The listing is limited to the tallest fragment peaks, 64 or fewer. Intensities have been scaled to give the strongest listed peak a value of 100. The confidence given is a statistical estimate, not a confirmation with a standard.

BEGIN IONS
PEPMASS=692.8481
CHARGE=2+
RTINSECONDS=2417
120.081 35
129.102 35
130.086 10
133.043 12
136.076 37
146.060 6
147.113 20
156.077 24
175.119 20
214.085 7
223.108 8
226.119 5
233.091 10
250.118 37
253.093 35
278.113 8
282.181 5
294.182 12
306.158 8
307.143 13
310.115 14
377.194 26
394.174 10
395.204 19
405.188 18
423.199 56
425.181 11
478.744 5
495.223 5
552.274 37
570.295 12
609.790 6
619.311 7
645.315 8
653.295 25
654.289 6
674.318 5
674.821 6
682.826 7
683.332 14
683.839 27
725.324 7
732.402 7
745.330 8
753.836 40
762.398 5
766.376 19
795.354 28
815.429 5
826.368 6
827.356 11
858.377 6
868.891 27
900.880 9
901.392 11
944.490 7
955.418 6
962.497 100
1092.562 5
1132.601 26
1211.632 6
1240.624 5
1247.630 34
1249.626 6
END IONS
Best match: HN(deam)GIPVLTGTSC(cam)K
ID confidence: confident, 99%
Alternative assignments: none
PTMs: deamidation on N2 and carbamidomethylation on C12
Formula: C58H97N17O20S
Monoisotopic mass: 1383.6817 Da
Mass error: -0.0 ppm
Share of listed intensity explained: 46%
Protein: MACPF domain-containing protein (A0A8C4EN75)
Position in protein: 464-476
Residues the ladder does not order: P5-V6, T8-G9
Fragment annotation:
y1-18 129.102
y1-17 130.086
immonium C(cam) 133.043
y1 147.113
b2 253.093
y2 307.143
b3 310.115
y3 394.174
a4 395.204
b4-18 405.188
b4 423.199
y4 495.223
y6 653.295
p-18^2+ 683.839
b7 732.402
y7 766.376
y9-18 944.490
y9 962.497
y11 1132.601
y12 1247.630

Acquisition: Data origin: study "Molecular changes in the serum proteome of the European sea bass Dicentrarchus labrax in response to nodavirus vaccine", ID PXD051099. Source organism: Dicentrarchus labrax. Recorded for this sample: material: blood serum. The proteins had been digested by trypsin. Instrument used: Orbitrap Exploris 480.